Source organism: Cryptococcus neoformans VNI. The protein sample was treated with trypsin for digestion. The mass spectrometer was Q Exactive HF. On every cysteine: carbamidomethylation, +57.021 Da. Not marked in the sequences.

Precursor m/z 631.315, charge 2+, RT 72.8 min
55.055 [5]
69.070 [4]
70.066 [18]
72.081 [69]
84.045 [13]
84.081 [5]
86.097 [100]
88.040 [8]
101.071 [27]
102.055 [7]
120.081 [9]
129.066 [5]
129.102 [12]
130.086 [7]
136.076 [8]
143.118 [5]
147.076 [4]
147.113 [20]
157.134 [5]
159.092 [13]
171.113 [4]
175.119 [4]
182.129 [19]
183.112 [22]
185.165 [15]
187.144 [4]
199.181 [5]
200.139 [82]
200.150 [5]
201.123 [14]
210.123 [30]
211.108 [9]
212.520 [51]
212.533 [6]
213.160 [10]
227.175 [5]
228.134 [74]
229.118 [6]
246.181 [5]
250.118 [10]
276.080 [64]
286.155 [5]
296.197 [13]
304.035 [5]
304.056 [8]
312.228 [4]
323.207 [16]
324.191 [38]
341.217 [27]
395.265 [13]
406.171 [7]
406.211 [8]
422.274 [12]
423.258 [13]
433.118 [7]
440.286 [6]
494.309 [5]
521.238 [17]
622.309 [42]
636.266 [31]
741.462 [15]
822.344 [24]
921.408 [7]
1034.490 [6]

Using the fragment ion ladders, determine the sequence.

The precursor appears at m/z 631.315 with charge 2+; its neutral mass is 1260.615 Da.

Take water plus a proton (19.018) as the start and read the y series from the C-terminus:
y1 147.113: +128.095 = K
y2 246.181: +99.068 = V
y3 406.211: +160.030 = C(+57.02)
y4 521.238: +115.027 = D
y5 636.266: +115.028 = D
y6 822.344: +186.078 = W
y7 921.408: +99.064 = V
y8 1034.490: +113.082 = L/I
Last y -> MH+ (whole peptide): 227.13 = a gap that may be A + R, or L/I + N, or Q + V (this step gives no order)

b fragments, read from the N-terminus, starting with one proton (1.007):
b2 228.134: +227.127 = a gap that may be A + R, or L/I + N, or Q + V (this step gives no order)
b3 341.217: +113.083 = L/I
b4 440.286: +99.069 = V

Partial sequence: [227.127]LVWDDCVK. Leu and Ile weigh the same, so both are written L.

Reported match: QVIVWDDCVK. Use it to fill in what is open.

227.127: QV, 227.127 by calculation
Total: 1260.617 Da calculated, 1260.615 Da from the precursor.

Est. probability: 99%
Fragment annotation: 72.081 Imm-V, 84.045 Imm-Q-17, 84.081 Imm-K-17, 86.097 Imm-L/I, 88.040 Imm-D, 101.071 a1, 129.102 y1-18, 130.086 y1-17, 147.113 y1, 159.092 Imm-W, 185.165 internal-VI-28, 200.139 a2, 210.123 b2-18, 211.108 b2-17, 213.160 internal-VI, 228.134 b2, 246.181 y2, 286.155 internal-VW, 312.228 internal-VIV, 323.207 b3-18, 324.191 b3-17, 341.217 b3, 406.211 y3, 422.274 b4-18, 423.258 b4-17, 440.286 b4, 521.238 y4, 622.309 precursor-18^2, 636.266 y5, 822.344 y6, 921.408 y7, 1034.490 y8